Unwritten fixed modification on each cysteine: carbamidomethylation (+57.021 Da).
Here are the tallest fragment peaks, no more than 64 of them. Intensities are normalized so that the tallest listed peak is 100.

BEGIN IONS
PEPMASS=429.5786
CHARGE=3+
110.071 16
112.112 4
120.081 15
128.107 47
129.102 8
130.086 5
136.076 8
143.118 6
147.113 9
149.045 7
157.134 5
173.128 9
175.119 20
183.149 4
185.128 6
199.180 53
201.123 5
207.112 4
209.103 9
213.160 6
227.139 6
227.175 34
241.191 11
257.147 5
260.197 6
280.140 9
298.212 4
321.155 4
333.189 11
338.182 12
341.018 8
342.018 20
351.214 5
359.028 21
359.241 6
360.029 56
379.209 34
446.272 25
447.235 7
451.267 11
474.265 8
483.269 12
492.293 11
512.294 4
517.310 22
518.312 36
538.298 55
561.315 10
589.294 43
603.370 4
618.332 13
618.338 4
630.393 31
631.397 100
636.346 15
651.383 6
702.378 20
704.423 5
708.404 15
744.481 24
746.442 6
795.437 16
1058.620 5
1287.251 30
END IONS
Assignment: HAAVISGLSLYR
P(correct): 99%
PTMs: none | Precursor error: -0.2 ppm | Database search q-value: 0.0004 | Neutral mass: 1285.714 Da
What each peak is: 175.119 is y1, 338.182 is y2, 451.267 is y3, 538.298 is y4, 651.383 is y5, 708.404 is y6, 795.437 is y7, 209.103 is b2, 280.140 is b3, 379.209 is b4, 492.293 is b5, 636.346 is b7, 321.155 is y2-NH3, 561.315 is b6-H2O, 618.338 is b7-H2O, 351.214 is a4, 110.071 is H immonium, 136.076 is Y immonium

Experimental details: The sample was obtained from Nicotiana benthamiana. Sample conditions: material: leaf nuclear fractions and isolated Cajal bodies; extract: fluorescence-activated sorted nuclei and particles, crosslink reversed; method: label-free, Orbitrap Exploris 480, top20 HCD; pooled peak list. The digestion used trypsin. These are deconvoluted peaks, so an ion of higher charge, the precursor included, can appear at its 1+ m/z.